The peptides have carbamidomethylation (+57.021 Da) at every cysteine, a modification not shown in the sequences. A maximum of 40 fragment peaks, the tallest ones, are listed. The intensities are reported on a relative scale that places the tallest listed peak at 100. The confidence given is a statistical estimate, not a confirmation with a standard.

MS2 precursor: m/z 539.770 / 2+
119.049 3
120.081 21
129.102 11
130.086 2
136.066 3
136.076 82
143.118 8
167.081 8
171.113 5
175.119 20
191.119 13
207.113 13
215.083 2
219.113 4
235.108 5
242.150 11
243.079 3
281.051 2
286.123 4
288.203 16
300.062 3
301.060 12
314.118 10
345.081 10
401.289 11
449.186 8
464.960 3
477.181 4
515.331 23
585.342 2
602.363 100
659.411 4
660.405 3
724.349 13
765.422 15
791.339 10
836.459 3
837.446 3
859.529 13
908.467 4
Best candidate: (pyro)-QMAYSNLLR (very strong)
PTMs: cyclisation to pyroglutamate on the N-terminus
Formula: C47H75N13O14S
Calculated mass: 1077.5277 Da
Backbone bonds with an ion: 7 of 8
Labelled peaks: 136.076 imm. Y; 175.119 y1; 207.113 internal AY-CO; 215.083 a2; 235.108 internal AY; 243.079 b2; 286.123 a3; 288.203 y2; 314.118 b3; 401.289 y3; 449.186 a4; 477.181 b4; 515.331 y4; 585.342 y5-NH3; 602.363 y5; 765.422 y6; 791.339 b7; 836.459 y7

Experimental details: The biological material was derived from Homo sapiens. Fragmentation by HCD.